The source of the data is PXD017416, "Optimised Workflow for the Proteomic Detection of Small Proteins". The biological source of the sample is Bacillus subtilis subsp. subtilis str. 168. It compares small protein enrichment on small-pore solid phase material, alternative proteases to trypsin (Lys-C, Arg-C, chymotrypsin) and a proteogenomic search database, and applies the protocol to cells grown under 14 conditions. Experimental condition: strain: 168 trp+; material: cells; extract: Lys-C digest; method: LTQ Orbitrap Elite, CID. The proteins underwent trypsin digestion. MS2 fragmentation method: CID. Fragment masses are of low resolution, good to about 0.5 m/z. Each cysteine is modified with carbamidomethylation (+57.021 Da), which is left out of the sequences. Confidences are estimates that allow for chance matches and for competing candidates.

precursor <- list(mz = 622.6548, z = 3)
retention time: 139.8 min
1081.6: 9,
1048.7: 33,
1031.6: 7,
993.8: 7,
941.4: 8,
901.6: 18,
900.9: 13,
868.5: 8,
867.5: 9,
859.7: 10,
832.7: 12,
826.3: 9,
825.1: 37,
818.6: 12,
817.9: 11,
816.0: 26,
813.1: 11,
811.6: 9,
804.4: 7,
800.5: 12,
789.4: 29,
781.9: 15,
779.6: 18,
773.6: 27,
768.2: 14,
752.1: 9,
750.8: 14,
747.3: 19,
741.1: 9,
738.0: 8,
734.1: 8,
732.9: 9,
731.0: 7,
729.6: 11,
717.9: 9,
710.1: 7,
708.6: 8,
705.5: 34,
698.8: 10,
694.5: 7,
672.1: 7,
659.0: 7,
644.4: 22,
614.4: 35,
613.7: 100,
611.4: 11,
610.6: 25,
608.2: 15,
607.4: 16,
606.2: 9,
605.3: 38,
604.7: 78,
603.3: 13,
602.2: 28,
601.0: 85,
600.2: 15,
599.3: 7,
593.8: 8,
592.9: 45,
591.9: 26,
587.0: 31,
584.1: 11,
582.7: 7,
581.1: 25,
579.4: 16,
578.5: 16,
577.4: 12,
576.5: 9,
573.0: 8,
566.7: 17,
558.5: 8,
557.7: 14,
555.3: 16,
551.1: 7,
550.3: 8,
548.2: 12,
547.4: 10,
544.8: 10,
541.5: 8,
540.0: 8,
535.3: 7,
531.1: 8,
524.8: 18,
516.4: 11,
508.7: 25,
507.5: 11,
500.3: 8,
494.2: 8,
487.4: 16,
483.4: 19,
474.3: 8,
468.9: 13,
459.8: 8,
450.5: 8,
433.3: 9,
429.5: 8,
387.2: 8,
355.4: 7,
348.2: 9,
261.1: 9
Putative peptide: [Carbamyl]-TKEEIEQFLTDSLAKA
Confidence: moderate
Competing matches: TK[Carbamyl]EEIEQFLTDSLAKA [very weak]
Observed mass: 1864.943 Da
What each peak is (best match): y6 = 604.7; y7 = 705.5; y8 = 818.6; y9++ = 483.4; y10++ = 547.4; b5 = 644.4; b6 = 773.6; b7 = 901.6; b8 = 1048.7; b14++ = 825.1; b8-NH3 = 1031.6